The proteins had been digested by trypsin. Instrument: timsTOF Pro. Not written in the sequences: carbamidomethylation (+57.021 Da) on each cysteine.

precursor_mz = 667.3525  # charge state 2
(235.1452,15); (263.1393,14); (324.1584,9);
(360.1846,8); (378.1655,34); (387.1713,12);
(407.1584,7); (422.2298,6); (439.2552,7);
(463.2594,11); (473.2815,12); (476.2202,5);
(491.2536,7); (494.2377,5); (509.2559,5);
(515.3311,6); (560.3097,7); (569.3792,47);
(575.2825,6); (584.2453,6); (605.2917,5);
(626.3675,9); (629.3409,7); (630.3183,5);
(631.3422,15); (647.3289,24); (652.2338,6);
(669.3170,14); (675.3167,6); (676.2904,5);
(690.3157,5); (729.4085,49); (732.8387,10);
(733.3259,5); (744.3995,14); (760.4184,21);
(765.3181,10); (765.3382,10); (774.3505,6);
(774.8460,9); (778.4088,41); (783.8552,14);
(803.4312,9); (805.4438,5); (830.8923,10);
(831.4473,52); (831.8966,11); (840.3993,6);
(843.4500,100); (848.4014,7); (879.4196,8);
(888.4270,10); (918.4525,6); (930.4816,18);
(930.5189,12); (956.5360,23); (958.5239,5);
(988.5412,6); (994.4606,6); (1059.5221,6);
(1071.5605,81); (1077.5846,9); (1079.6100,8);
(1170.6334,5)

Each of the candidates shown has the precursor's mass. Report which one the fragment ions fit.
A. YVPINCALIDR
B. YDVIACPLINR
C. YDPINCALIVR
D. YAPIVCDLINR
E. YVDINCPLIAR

The answer is E. How many b and y ions does each candidate match? 4 for A, 7 for B, 1 for C, 2 for D and 12 for E.

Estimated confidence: near certain, 99%
Peak annotations:
235.1452: a2+
263.1393: b2+
378.1655: b3+
422.2298: y7++
463.2594: a4+
491.2536: b4+
569.3792: y5+
605.2917: b5+
729.4085: y6+
765.3181: b6+
843.4500: y7+
956.5360: y8+
1071.5605: y9+
1170.6334: y10+